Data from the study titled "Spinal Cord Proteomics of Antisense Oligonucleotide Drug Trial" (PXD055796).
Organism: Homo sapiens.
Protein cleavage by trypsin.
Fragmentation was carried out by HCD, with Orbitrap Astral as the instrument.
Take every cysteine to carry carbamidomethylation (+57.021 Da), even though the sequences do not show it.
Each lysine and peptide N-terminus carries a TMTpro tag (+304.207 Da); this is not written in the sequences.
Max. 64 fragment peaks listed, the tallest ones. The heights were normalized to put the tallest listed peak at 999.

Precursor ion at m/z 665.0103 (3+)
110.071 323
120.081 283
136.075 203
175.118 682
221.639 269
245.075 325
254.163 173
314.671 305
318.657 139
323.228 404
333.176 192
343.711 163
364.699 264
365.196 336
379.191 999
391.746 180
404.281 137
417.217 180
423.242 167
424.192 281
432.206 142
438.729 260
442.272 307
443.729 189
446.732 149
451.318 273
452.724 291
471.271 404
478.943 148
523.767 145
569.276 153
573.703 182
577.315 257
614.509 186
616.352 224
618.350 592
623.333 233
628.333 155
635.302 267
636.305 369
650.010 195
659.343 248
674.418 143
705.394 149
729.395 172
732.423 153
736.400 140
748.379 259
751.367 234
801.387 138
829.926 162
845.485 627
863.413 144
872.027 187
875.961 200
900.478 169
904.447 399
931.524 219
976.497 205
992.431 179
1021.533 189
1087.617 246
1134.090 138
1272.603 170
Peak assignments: y1 (175.12), y5 (635.30), y6 (748.38), y7 (863.41), y7 2+ (432.21), y8 (976.50), b1 (442.27), b1 2+ (221.64), b3 (628.33), b3 2+ (314.67), b4 2+ (379.19), b5 (904.45), b5 2+ (452.72), b8 2+ (623.33), y3-NH3 (424.19), b5-H2O 2+ (443.73), prec-NH3 3+ (659.34), Imm-H (110.07), Imm-F (120.08)
Best match: HADEFLLDLGHHER
Confidence in the match: confident, 99%
Modified residues: only the fixed ones
Theoretical neutral mass: 1992.0138 Da
Error: -2.4 ppm
Bond coverage: 9 of 13
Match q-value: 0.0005